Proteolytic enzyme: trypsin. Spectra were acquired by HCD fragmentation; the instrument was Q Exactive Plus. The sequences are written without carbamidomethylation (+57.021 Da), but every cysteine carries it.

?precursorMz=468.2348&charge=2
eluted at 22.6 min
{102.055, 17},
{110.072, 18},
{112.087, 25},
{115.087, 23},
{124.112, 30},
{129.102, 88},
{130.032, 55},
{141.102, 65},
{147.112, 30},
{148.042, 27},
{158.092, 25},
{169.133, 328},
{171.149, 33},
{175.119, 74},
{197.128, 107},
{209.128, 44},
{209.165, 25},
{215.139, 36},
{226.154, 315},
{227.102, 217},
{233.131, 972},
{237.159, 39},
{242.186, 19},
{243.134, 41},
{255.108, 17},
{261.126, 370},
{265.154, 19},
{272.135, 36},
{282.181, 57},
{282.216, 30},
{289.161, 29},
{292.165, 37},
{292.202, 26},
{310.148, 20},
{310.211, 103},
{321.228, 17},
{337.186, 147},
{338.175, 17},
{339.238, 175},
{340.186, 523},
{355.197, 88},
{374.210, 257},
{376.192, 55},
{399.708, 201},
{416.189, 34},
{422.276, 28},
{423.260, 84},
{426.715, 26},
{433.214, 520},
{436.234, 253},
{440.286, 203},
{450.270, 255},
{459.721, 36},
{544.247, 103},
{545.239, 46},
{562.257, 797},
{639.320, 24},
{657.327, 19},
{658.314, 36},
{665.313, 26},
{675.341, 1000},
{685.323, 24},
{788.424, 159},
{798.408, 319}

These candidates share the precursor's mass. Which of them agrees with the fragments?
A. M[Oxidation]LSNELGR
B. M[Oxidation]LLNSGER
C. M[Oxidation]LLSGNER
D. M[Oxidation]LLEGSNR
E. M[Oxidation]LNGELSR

D, M[Oxidation]LLEGSNR. The b and y ion matches total 5 for A, 7 for B, 7 for C, 10 for D and 5 for E.

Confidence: 99%
Peak annotations:
mz,ion
675.34,y6+
233.13,a2+
562.26,y5+
433.21,y4+
261.13,b2+
374.21,b3+
436.23,precursor-CH4SO++
788.42,y7+
197.13,b2-CH4SO+
544.25,y5-H2O+
310.21,b3-CH4SO+
175.12,y1+
376.19,y3+
243.13,internal LE
459.72,precursor-NH3++
658.31,y6-NH3+
272.14,y2-NH3+
215.14,internal LE-CO
416.19,y4-NH3+
289.16,y2+
158.09,y1-NH3+
112.09,immonium R-NH3
657.33,y6-H2O+
338.18,y6++
102.06,immonium E